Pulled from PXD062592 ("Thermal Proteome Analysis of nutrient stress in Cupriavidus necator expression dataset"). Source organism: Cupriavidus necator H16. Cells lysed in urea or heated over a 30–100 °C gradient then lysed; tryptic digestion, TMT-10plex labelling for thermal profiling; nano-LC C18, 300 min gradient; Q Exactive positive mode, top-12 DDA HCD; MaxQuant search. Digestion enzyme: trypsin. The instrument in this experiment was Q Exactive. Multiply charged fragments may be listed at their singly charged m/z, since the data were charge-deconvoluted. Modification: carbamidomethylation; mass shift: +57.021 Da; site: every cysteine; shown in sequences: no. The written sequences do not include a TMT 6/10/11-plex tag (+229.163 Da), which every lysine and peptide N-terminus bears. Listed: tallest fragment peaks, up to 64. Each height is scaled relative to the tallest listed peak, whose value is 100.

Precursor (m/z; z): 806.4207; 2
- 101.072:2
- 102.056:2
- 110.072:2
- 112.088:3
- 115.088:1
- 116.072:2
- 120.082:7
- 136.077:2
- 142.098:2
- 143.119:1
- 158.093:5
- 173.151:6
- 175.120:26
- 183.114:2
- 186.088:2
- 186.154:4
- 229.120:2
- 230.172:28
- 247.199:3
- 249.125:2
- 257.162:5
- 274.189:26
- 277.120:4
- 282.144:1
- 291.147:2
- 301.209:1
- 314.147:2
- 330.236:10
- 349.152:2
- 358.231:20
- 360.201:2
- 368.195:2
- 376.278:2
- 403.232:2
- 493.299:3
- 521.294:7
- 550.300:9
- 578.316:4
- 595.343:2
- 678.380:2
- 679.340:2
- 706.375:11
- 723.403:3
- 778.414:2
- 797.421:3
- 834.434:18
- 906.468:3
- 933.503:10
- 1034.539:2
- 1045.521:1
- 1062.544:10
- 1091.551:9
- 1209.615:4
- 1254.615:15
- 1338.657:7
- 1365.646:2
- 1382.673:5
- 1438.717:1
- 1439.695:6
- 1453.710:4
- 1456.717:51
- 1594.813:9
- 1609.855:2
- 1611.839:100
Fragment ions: [(175.12, "y_1+ +R"), (274.19, "y_2+ +V"), (403.23, "y_3+ +E"), (550.30, "y_4+ +F"), (679.34, "y_5+ +E"), (778.41, "y_6+ +V"), (906.47, "y_7+ +Q"), (1034.54, "y_8+ +Q"), (1091.55, "y_9+ +G"), (1254.62, "y_10+ +Y"), (358.23, "b_1+ +Q"), (521.29, "b_2+ +Y"), (578.32, "b_3+ +G"), (706.38, "b_4+ +Q"), (834.43, "b_5+ +Q"), (933.50, "b_6+ +V"), (1062.54, "b_7+ +E"), (1209.62, "b_8+ +F"), (1338.66, "b_9+ +E"), (158.09, "y_1-NH3+"), (257.16, "y_2-NH3+"), (1045.52, "b_7-NH3+"), (330.24, "a_1+"), (493.30, "a_2+"), (678.38, "a_4+"), (797.42, "precursor-H2O++"), (1611.84, "precursor+"), (186.09, "GQ internal"), (229.12, "VE internal"), (249.13, "EF-CO internal"), (277.12, "EF internal"), (314.15, "GQQ internal"), (349.15, "YGQ internal"), (101.07, "immonium Q"), (102.06, "immonium E"), (112.09, "immonium R-NH3"), (120.08, "immonium F"), (136.08, "immonium Y"), (230.17, "cleaved tag")]
First choice: QYGQQVEFEVR
Match confidence: 99%
Close rivals: -
Precursor mass error: +0.8 ppm
Bond coverage: 10 of 10
Protein: Trigger factor (tig, Q0KBK5)
Position in protein: 57-67
Species: Cupriavidus necator
Neutral mass: 1610.827 Da